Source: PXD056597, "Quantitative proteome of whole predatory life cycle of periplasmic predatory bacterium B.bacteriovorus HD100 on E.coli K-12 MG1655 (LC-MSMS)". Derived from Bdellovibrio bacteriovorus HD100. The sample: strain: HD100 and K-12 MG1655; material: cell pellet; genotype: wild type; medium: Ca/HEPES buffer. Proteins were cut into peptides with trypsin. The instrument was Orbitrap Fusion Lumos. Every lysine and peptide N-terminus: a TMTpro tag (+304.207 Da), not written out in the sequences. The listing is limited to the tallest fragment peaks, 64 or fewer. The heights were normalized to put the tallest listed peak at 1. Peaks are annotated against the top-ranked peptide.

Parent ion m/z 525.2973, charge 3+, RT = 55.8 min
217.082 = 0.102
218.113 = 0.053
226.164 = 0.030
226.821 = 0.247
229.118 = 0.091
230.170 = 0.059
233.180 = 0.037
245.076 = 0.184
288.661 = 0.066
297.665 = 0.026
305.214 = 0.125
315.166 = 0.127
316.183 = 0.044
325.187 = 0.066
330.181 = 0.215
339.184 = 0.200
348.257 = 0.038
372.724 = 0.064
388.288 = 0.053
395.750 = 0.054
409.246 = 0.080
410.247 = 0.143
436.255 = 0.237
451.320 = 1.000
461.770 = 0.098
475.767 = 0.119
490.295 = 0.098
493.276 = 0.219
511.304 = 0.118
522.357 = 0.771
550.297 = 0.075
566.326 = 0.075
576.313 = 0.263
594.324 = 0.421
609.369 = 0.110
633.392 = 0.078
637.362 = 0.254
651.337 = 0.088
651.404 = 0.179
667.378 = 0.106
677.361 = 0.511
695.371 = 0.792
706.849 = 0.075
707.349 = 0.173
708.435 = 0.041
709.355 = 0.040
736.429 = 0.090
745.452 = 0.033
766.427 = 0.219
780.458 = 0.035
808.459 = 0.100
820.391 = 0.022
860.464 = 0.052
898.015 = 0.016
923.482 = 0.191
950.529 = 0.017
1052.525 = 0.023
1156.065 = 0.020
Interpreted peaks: 451.320 y1, 226.164 y1^2, 522.357 y2, 651.404 y3, 766.427 y4, 436.255 b1, 493.276 b2, 594.324 b3, 695.371 b4, 808.459 b5, 923.482 b6, 1052.525 b7, 633.392 y3-H2O, 576.313 b3-H2O, 677.361 b4-H2O, 566.326 a3, 667.378 a4, 780.458 a5, 217.082 internal DE-CO, 229.118 internal LD, 245.076 internal DE, 305.214 tag ion
Top candidate: MGTTLDEAK
How sure: 99%
Modified residues: only the fixed ones
Chemical formula: C55[13C]14H118N12[15N]4O22S
Explained intensity: 65%
Bond coverage: 8 of 8
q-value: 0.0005
Residues whose order the peaks leave open: none